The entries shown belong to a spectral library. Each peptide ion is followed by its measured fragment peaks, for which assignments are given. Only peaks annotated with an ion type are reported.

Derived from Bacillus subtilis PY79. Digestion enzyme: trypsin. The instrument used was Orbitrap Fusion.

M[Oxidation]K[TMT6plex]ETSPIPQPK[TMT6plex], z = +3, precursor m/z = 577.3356
102.055 5 E immonium
230.171 45 cleaved tag
317.677 4 b3^2
376.277 29 y1
441.304 3 b2-64
473.331 100 y2
505.303 5 b2
570.349 6 b3-64
584.363 5 y3-17
634.345 3 b3
671.394 3 b4-64
681.415 3 y4-17
698.443 30 y4
735.397 4 b4
758.428 9 b5-64
794.435 4 a5
804.417 4 b5-18
822.427 10 b5
855.479 3 b6-64
968.565 10 b7-64
1004.568 5 a7
1032.564 5 b7
Match confidence: very high

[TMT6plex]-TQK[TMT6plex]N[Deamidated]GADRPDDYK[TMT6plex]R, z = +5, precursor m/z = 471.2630
112.087 7 R-17 immonium
136.076 18 Y immonium
158.093 8 y1-17
175.119 37 y1
230.171 78 cleaved tag
328.115 5 int(PDD)
331.219 9 b1
400.196 5 int(GADR)
459.278 9 b2
484.217 8 int(DRPD)
515.352 8 y2-17
695.442 100 y3
788.542 12 a3
793.446 7 y4-17
810.471 50 y4
816.537 16 b3
925.497 14 y5
931.564 60 b4
988.588 24 b5
1022.550 60 y6
1059.624 8 b6
1161.624 11 y7-17
1174.650 25 b7
1178.652 18 y7
1276.654 9 y8-17
1404.716 13 y10-17
1421.738 62 y10
1519.742 9 y11-17
1536.766 9 y11
1542.834 27 b10
1657.861 43 b11
Match confidence: very high

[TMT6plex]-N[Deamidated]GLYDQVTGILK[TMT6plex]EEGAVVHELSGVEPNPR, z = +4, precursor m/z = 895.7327
101.071 3 Q immonium
110.072 45 H immonium
136.076 14 Y immonium
175.119 6 y1
230.171 26 cleaved tag
237.135 6 int(VH)
239.115 6 int(HE-28)
244.094 5 int(DQ)
249.099 6 int(HE-18)
255.146 16 y2-17
267.110 11 int(HE)
272.173 10 y2
279.099 6 int(YD)
345.198 53 b1
366.178 5 int(VHE)
369.189 4 y3-17
402.220 3 b2
466.243 7 y4-17
483.270 51 y4
487.310 8 a3
515.305 29 b3
612.312 8 y5
641.457 3 int(GILK[TMT6plex])
650.373 3 a4
678.369 24 b4
711.383 5 y6
768.403 28 y7
793.397 51 b5
855.436 63 y8
893.460 4 a6
921.455 47 b6
950.508 4 y9-18
968.520 72 y9
1020.524 22 b7
1079.557 8 y10-18
1097.563 65 y10
1103.555 7 b8-18
1121.571 11 b8
1160.584 8 b9-18
1178.593 14 b9
1234.623 43 y11
1291.677 7 b10
1333.689 9 y12
1404.767 4 b11
1432.757 3 y13
1762.019 17 b12
1891.064 13 b13
2020.108 23 b14
2077.131 35 b15
2120.173 32 a16
2130.146 7 b16-18
2148.167 100 b16
2176.172 6 y18
2219.243 22 a17
2247.236 87 b17
2289.247 11 y19
2346.305 58 b18
2459.344 6 y21
2483.360 6 b19
2560.407 14 y22
2612.405 11 b20
Match confidence: very high

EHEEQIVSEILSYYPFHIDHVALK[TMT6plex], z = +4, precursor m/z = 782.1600
102.055 12 a1
110.072 49 H immonium
120.081 16 F immonium
136.076 70 Y immonium
199.072 7 int(SE-18)
201.124 7 int(LS)
217.083 16 int(SE)
223.108 14 int(SY-28)
223.156 10 int(HI-28)
230.171 44 cleaved tag
249.099 18 b2-18
251.103 9 int(SY)
251.151 9 int(HI)
267.110 26 b2
285.136 6 int(FH)
330.167 6 int(SEI)
366.179 17 int(HID)
369.142 6 int(EEQ-18)
376.277 76 y1
378.142 12 b3-18
382.189 31 int(PFH)
387.152 8 int(EEQ)
396.153 21 b3
489.362 47 y2
495.273 9 int(PFHI)
507.185 16 b4-18
524.212 10 int(HEEQ)
525.197 14 b4
560.399 100 y3
610.301 19 int(PFHID)
635.245 45 b5-18
653.255 82 b5
659.468 47 y4
738.345 11 a6
748.332 25 b6-18
766.340 93 b6
776.429 6 y11-17^2
796.527 69 y5
847.406 11 b7-18
865.408 40 b7
911.554 78 y6
934.430 34 b8-18
952.440 11 b8
1024.639 40 y7
1063.474 30 b9-18
1081.483 36 b9
1161.696 58 y8
1194.571 13 b10
1308.766 18 y9
1405.818 100 y10
1568.883 35 y11
1818.984 24 y13
1932.059 14 y14
Match confidence: very high